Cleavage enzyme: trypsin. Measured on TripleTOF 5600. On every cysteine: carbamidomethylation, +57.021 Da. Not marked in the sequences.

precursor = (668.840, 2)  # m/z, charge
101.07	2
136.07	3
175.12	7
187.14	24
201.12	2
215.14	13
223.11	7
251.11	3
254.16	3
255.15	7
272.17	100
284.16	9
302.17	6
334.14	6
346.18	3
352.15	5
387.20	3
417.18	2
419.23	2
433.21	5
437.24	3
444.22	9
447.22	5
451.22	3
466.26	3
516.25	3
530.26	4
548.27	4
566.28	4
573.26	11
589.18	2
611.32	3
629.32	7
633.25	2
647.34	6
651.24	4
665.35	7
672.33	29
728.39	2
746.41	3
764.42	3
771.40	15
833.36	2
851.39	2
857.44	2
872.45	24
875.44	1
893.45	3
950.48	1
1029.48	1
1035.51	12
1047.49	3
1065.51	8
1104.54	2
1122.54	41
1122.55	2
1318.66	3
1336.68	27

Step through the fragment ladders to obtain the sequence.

In neutral form, the 2+ precursor at m/z 668.840 has a mass of 1335.665 Da.

y ladder, starting at 19.018 for water plus a proton, read from the C-terminus:
y1 175.12: +156.10 = R
y2 272.17: +97.05 = P
y3 387.20: +115.03 = D
y4 444.22: +57.02 = G
y5 573.26: +129.04 = E
y6 672.33: +99.07 = V
y7 771.40: +99.07 = V
y8 872.45: +101.05 = T
y9 1035.51: +163.06 = Y
y10 1122.54: +87.03 = S
What is left from the last y ion to MH+: 214.13 = maybe L/I + T; order not shown

Series: b; read from: N-terminus; start: a proton (1.007):
b2 215.14: +214.13 = maybe L/I + T; order not shown
b3 302.17: +87.03 = S
b5 566.28: +264.11 = maybe T + Y; order not shown
b6 665.35: +99.07 = V
b7 764.42: +99.07 = V
b? 950.48: +186.06 = maybe W, or A + D, or E + G; order not shown
b? 1065.51: +115.03 = D
From the last b ion up to MH+ less water: 253.15 = maybe P + R; order not shown

Partial sequence: (214.13 Da)SYTVVEGDPR.

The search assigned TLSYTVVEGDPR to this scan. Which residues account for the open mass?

214.13 = TL (calculated 214.132)
Total: 1335.667 Da calculated, 1335.665 Da from the precursor.

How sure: 99%
Marked peaks:
272.17	y2
1122.54	y10
672.33	y6
1336.68	parent
187.14	a2
872.45	y8
771.40	y7
215.14	b2
1035.51	y9
573.26	y5
284.16	b3-H2O
444.22	y4
1065.51	b10
255.15	y2-NH3
175.12	y1
665.35	b6
302.17	b3
334.14	SYT-H2O internal
647.34	b6-H2O
352.15	SYT internal
447.22	b4-H2O
548.27	b5-H2O
566.28	b5
254.16	y2-H2O
1047.49	b10-H2O
136.07	imm(Y)
764.42	b7
451.22	SYTV internal
387.20	y3
746.41	b7-H2O
1104.54	y10-H2O
201.12	LS internal
875.44	b8-H2O
950.48	b9